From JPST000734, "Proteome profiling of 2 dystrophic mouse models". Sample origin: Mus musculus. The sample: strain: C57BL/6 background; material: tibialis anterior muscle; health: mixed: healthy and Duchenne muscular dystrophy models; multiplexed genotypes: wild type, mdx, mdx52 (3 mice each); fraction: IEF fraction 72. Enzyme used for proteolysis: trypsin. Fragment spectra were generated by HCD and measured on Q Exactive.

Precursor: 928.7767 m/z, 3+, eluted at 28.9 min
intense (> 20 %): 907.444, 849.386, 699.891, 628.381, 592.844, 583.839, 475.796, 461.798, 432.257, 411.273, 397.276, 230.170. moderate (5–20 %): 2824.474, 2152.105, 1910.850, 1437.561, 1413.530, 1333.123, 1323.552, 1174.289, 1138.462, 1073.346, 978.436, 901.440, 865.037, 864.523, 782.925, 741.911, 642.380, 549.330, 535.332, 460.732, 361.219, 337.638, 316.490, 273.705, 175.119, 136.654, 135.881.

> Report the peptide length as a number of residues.
Number of residues: 20.

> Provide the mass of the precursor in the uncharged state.
The expression (m/z − 1.00728) × 3 evaluates to 2783.308 Da.

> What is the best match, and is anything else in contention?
{"(tmt)-PK(tmt)HEFSVDM(ox)TC(cam)EGC(cam)AEAVSR": 0.99}

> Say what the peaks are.
b8(2+) 699.891
b4(2+) 475.796
cleaved tag 230.170
b3(2+) 411.273
b6(2+) 592.844
precursor-64(3+) 907.444
y4 432.257
y8 849.386
b6-18(2+) 583.839
b5(2+) 549.330
b7(2+) 642.380
y1 175.119
y9 978.436
y3 361.219
y10 1138.462

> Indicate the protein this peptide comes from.
Copper transport protein ATOX1 (Atox1, O08997), residues 2 to 21.

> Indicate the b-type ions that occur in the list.
b3, b4, b5, b6, b7 and b8.

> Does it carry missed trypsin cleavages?
1, on the C-terminal side of K2.

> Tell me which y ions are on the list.
y1, y3, y4, y8, y9 and y10.